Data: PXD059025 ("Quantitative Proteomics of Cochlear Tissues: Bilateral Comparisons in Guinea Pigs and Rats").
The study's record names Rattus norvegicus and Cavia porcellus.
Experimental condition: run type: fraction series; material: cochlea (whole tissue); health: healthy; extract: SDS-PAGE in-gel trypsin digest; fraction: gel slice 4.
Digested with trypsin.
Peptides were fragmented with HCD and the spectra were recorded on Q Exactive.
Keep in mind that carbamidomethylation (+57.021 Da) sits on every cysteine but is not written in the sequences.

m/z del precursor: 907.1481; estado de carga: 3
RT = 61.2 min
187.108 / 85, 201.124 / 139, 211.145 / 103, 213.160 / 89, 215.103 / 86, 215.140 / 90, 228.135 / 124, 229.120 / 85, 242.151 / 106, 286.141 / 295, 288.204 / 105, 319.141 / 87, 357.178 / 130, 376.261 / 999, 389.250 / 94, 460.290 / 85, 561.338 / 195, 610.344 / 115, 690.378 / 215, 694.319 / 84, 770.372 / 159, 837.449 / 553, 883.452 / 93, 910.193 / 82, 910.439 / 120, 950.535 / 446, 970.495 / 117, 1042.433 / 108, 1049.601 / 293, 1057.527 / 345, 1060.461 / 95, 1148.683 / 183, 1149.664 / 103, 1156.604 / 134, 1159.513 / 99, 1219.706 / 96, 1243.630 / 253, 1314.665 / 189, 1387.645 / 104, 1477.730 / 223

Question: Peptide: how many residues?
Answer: Length: 24 residues.

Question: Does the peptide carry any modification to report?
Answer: No modification to report.

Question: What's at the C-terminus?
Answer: Arginine [R].

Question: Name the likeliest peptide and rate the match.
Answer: VKEDEDDQTVLDLAVVLFETATLR
Estimated confidence: very high, 99%
Runners-up: none close

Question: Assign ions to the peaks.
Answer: 201.124 internal-TV; 211.145 b2-NH3; 213.160 internal-VL; 215.140 internal-TL; 229.120 internal-LD; 288.204 y2; 389.250 y3; 460.290 y4; 561.338 y5; 690.378 y6; 694.319 b12++; 837.449 y7; 950.535 y8; 1042.433 b9-H2O; 1049.601 y9; 1060.461 b9; 1148.683 y10; 1159.513 b10; 1219.706 y11; 1387.645 b12

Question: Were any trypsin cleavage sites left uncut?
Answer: Uncut after K2; total 1.

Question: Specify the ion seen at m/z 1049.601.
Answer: m/z 1049.601 represents y9, namely the last 9 residues (VLFETATLR), charge 1+.

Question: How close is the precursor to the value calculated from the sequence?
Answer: The error is +9.6 ppm, given a calculated m/z of 907.1394.

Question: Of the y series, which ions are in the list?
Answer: y2, y3, y4, y5, y6, y7, y8, y9, y10 and y11.